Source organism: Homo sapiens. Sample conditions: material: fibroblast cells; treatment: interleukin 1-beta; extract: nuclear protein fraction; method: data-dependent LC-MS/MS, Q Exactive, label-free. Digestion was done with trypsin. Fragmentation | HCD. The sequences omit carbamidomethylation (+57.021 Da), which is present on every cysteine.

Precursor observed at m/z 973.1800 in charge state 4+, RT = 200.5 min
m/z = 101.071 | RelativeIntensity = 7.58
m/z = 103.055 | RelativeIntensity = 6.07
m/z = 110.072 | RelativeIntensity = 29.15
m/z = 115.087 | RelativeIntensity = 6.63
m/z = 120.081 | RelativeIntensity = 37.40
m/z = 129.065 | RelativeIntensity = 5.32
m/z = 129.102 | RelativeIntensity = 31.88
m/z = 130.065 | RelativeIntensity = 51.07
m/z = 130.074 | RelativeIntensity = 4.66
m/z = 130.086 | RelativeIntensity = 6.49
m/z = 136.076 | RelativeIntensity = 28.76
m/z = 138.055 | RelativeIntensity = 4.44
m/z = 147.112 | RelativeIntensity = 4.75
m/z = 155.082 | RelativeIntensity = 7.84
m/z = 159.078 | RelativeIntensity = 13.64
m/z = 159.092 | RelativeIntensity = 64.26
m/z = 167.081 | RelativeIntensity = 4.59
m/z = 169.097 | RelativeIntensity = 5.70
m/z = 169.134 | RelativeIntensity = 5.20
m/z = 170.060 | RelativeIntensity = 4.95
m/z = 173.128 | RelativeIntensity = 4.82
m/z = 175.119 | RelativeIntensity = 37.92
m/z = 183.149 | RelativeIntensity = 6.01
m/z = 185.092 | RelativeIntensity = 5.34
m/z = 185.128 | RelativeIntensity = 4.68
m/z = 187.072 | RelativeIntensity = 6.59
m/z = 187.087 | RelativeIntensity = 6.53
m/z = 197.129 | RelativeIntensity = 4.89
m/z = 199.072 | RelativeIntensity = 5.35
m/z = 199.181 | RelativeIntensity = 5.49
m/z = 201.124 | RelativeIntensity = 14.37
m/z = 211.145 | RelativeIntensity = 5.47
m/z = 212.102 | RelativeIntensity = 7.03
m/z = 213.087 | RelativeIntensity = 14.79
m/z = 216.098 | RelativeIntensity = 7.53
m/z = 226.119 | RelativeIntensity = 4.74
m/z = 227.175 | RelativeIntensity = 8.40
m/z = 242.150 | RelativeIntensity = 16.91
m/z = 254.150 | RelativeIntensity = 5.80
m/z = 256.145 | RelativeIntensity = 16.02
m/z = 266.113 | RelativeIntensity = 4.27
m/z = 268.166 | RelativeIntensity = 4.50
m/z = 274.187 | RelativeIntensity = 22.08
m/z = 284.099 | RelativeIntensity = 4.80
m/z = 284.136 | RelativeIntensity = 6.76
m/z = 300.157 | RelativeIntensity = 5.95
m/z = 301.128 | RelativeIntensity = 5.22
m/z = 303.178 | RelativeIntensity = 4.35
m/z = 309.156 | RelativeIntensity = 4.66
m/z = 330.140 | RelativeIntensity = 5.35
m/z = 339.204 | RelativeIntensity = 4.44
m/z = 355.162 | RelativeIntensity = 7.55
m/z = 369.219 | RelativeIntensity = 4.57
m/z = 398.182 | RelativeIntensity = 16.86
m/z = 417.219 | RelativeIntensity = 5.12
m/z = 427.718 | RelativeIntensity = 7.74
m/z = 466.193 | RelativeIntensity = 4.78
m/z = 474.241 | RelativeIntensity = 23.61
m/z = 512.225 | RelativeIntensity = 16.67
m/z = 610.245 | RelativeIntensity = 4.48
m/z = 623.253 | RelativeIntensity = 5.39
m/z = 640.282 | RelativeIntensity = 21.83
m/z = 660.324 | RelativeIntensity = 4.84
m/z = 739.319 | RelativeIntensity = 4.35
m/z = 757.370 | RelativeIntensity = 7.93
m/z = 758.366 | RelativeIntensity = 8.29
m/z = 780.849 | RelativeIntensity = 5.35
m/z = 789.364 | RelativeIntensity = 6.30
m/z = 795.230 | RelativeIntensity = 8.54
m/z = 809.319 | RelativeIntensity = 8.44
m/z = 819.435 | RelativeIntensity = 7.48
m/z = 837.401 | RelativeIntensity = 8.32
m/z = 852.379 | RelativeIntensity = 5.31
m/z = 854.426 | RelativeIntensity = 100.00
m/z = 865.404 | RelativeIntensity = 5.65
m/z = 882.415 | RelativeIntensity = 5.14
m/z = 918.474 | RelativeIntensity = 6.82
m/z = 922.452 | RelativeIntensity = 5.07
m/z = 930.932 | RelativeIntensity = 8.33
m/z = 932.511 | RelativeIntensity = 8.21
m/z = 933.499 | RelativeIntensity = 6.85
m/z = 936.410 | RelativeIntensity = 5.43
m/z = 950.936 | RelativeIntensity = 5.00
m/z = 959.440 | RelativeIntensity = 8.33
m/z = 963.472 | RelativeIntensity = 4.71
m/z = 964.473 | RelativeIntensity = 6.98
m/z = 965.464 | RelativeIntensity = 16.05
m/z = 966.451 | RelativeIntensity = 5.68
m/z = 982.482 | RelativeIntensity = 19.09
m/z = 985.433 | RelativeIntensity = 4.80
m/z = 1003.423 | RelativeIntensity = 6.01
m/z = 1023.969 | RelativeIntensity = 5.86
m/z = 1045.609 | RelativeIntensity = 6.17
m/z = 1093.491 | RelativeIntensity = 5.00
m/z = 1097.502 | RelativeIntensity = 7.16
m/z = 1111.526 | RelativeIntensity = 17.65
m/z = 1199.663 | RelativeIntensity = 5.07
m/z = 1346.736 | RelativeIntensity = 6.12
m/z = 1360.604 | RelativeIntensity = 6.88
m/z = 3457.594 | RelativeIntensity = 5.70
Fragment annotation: y1 +R = 175.119 | y2 +Q = 303.178 | y4 +GG = 417.219 | y5 +G = 474.241 | y6 +W = 660.324 | y7 +P = 757.370 | y8 +P = 854.426 | y8^2 = 427.718 | y9 +Q = 982.482 | y10 +E = 1111.526 | y14^2 = 789.364 | y15^2 +W = 882.415 | y16^2 +P = 930.932 | y17^2 +G = 959.440 | y18^2 +E = 1023.969 | y19^2 +F = 1097.502 | b2 +DA = 187.072 | y8-NH3 = 837.401 | y9-NH3 = 965.464 | y14-NH3^2 = 780.849 | y17-NH3^2 = 950.936 | b3-H2O = 266.113 | b7-NH3 = 809.319 | a2 = 159.078 | int(GP) = 155.082 | int(AP) = 169.097 | int(PD-CO) = 185.092 | int(PD) = 213.087 | int(SQ) = 216.098 | int(QP) = 226.119 | int(WN) = 301.128 | int(NSQ) = 330.140 | int(EQP) = 355.162 | int(PWN) = 398.182 | int(PWNN) = 512.225 | int(PWNNQ) = 640.282 | Imm-Q = 101.071 | Imm-H = 110.072 | Imm-F = 120.081 | Imm-W = 159.092
Proposed peptide: DAPWNNQPDAAWNSQFEGPWNSQHEQPPWGGGQR selected as M+1 (prob. 80%)
Precursor neutral mass: 3888.691 Da (M+1 peak)